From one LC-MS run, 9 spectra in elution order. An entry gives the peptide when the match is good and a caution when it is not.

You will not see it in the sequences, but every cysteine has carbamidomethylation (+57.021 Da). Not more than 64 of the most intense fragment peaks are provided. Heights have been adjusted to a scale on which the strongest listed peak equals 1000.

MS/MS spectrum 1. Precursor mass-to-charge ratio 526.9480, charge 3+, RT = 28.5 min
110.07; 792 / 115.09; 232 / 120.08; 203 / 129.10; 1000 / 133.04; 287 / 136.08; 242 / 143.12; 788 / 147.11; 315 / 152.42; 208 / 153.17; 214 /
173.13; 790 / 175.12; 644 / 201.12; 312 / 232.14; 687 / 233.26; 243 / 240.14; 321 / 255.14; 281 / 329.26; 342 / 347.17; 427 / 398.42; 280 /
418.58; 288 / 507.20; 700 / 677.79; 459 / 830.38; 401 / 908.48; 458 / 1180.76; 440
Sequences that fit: not identified
Precursor neutral mass: 1577.822 Da

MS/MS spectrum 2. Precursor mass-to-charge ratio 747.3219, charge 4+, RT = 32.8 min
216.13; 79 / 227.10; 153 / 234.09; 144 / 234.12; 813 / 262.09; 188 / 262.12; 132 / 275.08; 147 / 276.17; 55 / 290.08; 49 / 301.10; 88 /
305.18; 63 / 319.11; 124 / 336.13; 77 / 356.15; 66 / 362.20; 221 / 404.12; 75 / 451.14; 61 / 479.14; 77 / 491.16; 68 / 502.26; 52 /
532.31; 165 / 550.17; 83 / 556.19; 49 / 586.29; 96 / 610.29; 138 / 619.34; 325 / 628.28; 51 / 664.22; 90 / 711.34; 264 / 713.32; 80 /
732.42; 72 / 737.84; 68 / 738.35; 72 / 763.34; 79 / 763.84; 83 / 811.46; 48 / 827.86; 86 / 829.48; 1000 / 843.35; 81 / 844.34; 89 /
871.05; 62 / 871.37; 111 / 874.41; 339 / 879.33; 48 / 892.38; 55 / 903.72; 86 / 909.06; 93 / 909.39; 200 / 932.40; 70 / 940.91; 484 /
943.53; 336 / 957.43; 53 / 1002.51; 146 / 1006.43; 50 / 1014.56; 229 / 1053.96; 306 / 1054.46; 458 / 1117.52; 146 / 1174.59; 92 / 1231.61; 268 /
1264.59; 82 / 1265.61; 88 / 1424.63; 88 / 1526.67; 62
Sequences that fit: no confident match
Precursor neutral mass: 2985.258 Da

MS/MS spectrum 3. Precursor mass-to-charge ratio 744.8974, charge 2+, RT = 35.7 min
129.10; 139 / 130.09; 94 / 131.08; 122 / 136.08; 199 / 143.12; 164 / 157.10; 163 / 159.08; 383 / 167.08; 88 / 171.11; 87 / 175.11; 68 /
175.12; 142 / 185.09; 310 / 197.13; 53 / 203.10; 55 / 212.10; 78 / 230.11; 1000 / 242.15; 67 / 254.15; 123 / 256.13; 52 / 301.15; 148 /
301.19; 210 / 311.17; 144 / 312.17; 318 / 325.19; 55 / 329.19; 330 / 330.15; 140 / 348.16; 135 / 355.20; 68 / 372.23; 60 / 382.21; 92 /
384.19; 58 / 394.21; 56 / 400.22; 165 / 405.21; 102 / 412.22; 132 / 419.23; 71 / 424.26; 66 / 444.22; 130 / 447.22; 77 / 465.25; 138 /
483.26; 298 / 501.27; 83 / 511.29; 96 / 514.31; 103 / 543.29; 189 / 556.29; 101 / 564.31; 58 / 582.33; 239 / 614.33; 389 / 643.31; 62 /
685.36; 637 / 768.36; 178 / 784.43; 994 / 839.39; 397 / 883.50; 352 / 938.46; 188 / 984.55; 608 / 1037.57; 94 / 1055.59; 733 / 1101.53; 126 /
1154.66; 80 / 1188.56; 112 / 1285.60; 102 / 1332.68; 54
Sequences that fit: unidentified
Precursor neutral mass: 1487.780 Da

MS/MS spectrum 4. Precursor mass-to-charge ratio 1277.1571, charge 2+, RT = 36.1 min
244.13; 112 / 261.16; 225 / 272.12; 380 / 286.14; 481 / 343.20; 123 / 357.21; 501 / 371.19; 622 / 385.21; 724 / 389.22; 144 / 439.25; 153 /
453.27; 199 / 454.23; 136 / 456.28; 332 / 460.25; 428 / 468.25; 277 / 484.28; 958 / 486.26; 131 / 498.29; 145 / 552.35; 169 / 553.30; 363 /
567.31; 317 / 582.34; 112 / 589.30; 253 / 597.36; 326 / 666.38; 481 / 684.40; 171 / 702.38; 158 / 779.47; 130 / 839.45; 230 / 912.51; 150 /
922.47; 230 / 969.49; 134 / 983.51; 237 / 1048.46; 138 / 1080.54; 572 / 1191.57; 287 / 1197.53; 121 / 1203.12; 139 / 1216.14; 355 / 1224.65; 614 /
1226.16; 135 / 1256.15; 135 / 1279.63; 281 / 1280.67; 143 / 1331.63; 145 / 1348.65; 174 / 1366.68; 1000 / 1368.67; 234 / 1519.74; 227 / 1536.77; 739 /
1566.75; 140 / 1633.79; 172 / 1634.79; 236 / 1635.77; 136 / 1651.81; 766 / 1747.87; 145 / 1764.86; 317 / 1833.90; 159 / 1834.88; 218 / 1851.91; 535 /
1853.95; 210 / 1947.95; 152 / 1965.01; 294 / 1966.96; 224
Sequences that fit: none found
Precursor neutral mass: 2552.300 Da

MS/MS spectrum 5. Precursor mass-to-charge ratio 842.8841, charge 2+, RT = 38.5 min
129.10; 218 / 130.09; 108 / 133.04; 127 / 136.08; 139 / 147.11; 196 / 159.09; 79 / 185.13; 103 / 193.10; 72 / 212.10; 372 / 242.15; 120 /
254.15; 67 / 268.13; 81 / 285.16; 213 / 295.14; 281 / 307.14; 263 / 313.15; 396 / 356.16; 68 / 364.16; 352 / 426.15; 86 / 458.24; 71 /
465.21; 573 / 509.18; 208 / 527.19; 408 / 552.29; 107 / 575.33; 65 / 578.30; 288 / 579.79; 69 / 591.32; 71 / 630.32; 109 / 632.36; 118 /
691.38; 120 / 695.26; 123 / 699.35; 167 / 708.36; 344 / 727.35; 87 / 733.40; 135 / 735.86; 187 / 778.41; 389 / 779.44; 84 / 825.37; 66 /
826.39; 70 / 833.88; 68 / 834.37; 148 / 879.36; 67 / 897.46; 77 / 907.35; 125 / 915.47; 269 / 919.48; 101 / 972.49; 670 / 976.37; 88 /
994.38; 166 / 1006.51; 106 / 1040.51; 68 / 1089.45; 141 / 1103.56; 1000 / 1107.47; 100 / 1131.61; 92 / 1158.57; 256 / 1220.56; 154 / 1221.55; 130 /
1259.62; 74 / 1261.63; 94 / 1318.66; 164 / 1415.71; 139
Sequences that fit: unidentified
Precursor neutral mass: 1683.754 Da

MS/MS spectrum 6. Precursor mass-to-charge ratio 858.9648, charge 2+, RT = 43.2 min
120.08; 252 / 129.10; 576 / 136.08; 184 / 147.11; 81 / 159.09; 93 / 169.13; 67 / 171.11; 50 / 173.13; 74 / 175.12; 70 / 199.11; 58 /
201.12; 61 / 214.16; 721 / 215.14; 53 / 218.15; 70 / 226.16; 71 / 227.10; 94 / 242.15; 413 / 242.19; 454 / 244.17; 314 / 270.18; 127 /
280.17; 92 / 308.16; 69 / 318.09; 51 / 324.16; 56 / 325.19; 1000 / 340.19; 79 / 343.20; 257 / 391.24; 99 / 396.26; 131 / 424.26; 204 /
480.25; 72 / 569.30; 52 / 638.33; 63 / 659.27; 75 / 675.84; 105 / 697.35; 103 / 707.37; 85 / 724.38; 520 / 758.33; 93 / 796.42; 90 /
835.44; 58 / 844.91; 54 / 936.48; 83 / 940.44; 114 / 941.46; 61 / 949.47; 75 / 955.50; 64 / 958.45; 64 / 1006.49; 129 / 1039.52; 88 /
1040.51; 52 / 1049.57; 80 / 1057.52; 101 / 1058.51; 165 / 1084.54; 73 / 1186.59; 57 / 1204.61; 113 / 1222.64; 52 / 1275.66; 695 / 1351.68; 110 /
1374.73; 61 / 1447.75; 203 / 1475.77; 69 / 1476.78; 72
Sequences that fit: unassigned
Precursor neutral mass: 1715.915 Da

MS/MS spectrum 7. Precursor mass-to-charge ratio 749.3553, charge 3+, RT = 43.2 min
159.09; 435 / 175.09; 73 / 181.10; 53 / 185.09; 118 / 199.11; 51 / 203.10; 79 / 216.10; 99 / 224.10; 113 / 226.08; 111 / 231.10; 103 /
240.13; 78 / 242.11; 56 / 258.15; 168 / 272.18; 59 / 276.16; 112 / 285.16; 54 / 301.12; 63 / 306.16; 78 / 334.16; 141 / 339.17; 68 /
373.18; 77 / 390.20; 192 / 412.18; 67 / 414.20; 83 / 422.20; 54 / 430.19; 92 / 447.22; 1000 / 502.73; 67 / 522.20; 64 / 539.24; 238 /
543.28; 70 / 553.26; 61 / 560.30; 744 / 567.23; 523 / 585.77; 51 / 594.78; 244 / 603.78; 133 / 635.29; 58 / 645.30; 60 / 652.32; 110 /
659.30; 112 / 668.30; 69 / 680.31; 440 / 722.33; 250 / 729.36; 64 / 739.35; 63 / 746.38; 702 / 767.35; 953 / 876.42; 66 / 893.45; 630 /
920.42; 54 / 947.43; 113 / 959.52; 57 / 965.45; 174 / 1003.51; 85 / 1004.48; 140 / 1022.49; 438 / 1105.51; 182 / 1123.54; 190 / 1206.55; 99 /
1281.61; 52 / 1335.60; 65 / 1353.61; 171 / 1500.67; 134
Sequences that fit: no reliable match
Precursor neutral mass: 2245.044 Da

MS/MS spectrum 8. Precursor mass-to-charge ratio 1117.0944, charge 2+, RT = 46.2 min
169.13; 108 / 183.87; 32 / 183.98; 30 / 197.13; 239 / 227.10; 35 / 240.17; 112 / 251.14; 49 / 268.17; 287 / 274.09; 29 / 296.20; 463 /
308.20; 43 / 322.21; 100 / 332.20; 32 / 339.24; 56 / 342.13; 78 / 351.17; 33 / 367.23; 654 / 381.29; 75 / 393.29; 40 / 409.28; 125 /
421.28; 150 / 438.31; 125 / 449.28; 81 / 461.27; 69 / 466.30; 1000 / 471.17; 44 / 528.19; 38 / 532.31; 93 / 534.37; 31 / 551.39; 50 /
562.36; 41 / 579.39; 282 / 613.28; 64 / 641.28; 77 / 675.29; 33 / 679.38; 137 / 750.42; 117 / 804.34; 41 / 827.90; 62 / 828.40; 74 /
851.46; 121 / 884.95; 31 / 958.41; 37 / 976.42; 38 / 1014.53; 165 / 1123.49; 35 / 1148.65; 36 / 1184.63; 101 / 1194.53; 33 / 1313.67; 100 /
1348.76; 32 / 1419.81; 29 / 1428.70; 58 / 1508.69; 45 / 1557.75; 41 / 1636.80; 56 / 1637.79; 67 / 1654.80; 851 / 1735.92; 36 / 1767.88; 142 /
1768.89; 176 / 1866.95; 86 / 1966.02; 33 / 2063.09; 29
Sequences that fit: unknown
Precursor neutral mass: 2232.174 Da

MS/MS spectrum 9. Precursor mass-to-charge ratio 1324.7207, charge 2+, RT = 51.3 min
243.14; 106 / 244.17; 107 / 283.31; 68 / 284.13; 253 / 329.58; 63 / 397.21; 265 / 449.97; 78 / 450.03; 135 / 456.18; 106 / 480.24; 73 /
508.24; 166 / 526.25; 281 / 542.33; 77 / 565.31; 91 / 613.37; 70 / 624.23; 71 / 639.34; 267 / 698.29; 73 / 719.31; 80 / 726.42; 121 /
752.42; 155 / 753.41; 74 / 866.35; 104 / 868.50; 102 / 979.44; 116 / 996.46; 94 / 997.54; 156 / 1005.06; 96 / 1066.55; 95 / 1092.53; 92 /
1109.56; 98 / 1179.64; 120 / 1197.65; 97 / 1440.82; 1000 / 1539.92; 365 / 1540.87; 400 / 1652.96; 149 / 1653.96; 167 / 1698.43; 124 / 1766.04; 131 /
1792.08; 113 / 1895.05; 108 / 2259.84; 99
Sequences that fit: no reliable match
Precursor neutral mass: 2647.427 Da

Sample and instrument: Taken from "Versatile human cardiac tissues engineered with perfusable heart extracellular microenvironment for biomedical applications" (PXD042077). The sample comes from Sus scrofa domesticus. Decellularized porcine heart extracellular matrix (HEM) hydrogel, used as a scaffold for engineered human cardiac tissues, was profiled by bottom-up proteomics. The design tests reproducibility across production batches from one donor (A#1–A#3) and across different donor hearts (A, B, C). Experimental condition: material: decellularized heart extracellular matrix hydrogel. The protease here was trypsin. Instrument: Q Exactive HF (fragmentation by HCD).